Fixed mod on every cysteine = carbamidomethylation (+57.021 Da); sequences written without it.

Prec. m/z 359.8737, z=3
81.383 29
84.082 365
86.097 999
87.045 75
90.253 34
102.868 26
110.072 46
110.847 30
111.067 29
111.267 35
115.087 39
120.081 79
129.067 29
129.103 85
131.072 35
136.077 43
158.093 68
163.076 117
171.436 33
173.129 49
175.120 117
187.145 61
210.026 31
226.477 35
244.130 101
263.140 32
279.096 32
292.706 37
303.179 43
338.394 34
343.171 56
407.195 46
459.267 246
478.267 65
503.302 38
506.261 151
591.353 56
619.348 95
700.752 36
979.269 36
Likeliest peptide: KDYVIVGGAR
Probability correct: 0.99
Theoretical neutral mass: 1076.5978 Da | Precursor error: +1.3 ppm | Bonds covered: 6 of 9 | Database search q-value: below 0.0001 | From protein: 50s ribosomal protein L17, putative (LtaPh_1601600, A0A640KIQ7) | Taxon: Leishmania tarentolae | Observed mass: 1076.599 Da
Ions assigned: 86.097 imm(L/I) | 84.082 imm(K-17) | 459.267 y5 | 506.261 b4 | 175.120 y1 | 244.130 b2 | 619.348 b5 | 158.093 y1-17 | 478.267 a4 | 343.171 y4-17 | 591.353 a5 | 407.195 b3 | 303.179 y3 | 136.077 imm(Y) | 263.140 int(YV) | 129.067 int(GA)

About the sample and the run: Species in the dataset: Leishmania tarentolae and Trypanosoma cruzi cruzi. The digest was prepared with trypsin. The peptides were measured on Q Exactive.